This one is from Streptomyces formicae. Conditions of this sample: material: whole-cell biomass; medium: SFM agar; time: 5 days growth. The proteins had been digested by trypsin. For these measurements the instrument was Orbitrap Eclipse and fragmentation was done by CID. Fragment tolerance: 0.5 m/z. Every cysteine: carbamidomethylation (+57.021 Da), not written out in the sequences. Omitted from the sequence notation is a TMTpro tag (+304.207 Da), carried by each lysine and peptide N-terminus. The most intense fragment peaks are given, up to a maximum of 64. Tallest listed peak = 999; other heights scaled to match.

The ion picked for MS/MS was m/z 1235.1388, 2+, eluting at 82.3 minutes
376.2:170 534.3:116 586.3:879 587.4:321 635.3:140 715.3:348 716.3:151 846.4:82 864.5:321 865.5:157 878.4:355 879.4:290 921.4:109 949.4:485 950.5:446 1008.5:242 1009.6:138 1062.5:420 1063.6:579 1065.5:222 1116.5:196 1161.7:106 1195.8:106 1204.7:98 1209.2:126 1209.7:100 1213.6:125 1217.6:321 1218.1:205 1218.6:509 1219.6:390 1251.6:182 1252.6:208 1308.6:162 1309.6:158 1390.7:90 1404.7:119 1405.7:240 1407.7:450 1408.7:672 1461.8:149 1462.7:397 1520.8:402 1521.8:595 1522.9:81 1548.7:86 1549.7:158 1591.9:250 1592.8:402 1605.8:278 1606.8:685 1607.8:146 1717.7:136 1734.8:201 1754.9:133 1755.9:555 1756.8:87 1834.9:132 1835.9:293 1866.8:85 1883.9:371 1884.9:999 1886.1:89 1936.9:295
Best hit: ASATTQGSGWGVLAYEPLSNR
How sure: 99%
Molecular formula: C102[13C]7H170N28[15N]2O35; Calculated monoisotopic mass: 2468.2620 Da; Precursor mass error: +0.4 ppm; Source protein: Superoxide dismutase (KY5_2762, A0A291Q7L3); Position in protein: 124-144; Species: Streptomyces formicae
Identified fragments: 586.3 = y5, 1218.6 = y11, 949.4 = y8, 1407.7 = b12, 1062.5 = y9, 1520.8 = b13, 1219.6 = y11 isotope, 1883.9 = b16, 878.4 = y7, 715.3 = y6, 864.5 = b6, 587.4 = y5 isotope, 1605.8 = y15, 1591.9 = b14, 1008.5 = b8, 1065.5 = b9, 1251.6 = b10, 376.2 = b1 or y3, 1308.6 = b11, 1309.6 = b11 isotope, 865.5 = b6 isotope, 716.3 = y6 isotope, 1461.8 = y13, 635.3 = b4, 1009.6 = b8 isotope, 1754.9 = b15, 1834.9 = y17, 1404.7 = y12, 534.3 = b3, 921.4 = b7, 1161.7 = y10, 1390.7 = b12-NH3, 1548.7 = y14, 1866.8 = b16-NH3, 846.4 = b6-H2O